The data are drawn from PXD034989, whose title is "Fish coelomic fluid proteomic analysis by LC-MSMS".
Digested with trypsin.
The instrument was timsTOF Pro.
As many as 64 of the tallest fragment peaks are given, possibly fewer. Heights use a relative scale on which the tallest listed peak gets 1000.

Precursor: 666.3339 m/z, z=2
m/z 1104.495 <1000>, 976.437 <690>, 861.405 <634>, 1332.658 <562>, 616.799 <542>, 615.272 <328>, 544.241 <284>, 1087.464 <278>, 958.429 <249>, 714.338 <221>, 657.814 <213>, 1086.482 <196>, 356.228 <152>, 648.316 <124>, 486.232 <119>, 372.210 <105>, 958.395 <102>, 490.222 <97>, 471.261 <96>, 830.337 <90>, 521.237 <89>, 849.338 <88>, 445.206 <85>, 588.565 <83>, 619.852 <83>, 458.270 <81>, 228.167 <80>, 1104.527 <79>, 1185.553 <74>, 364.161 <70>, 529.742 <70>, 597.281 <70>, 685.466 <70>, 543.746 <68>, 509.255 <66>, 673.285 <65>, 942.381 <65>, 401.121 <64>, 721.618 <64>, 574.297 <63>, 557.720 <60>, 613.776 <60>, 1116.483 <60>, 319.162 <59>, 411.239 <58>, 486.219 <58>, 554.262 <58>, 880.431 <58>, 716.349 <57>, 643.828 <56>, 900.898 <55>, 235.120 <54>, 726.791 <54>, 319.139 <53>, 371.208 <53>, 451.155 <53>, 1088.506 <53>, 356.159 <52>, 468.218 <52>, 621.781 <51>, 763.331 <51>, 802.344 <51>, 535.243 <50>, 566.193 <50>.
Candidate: VKQDFVEDSHK (confident, 99%)
Elemental formula: C58H90N16O20 | Calculated monoisotopic mass: 1330.6517 Da | Precursor error: +1.1 ppm | Cleavages seen: 9 of 10 | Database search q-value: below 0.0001 | Precursor neutral mass: 1330.653 Da | Order taken from the database: S9-H10
Fragment assignments:
m/z 1104.495 <1000> y9, 976.437 <690> y8, 861.405 <634> y7, 1332.658 <562> none, 616.799 <542> y10²⁺, 615.272 <328> y5, 544.241 <284> y9-NH3²⁺, 1087.464 <278> y9-NH3, 958.429 <249> y8-H2O, 714.338 <221> y6, 657.814 <213> p-NH3²⁺, 1086.482 <196> y9-H2O, 356.228 <152> b3, 648.316 <124> none, 486.232 <119> y4, 372.210 <105> none, 958.395 <102> none, 490.222 <97> none, 471.261 <96> b4, 830.337 <90> none, 521.237 <89> none, 849.338 <88> none, 445.206 <85> none, 588.565 <83> none, 619.852 <83> none, 458.270 <81> none, 228.167 <80> b2, 1104.527 <79> none, 1185.553 <74> b10, 364.161 <70> none, 529.742 <70> none, 597.281 <70> none, 685.466 <70> none, 543.746 <68> y9-H2O²⁺, 509.255 <66> none, 673.285 <65> none, 942.381 <65> none, 401.121 <64> none, 721.618 <64> none, 574.297 <63> none, 557.720 <60> none, 613.776 <60> none, 1116.483 <60> none, 319.162 <59> none, 411.239 <58> none, 486.219 <58> none, 554.262 <58> none, 880.431 <58> none, 716.349 <57> none, 643.828 <56> none, 900.898 <55> none, 235.120 <54> none, 726.791 <54> none, 319.139 <53> none, 371.208 <53> y3, 451.155 <53> none, 1088.506 <53> none, 356.159 <52> none, 468.218 <52> y4-H2O, 621.781 <51> none, 763.331 <51> none, 802.344 <51> none, 535.243 <50> none, 566.193 <50> none.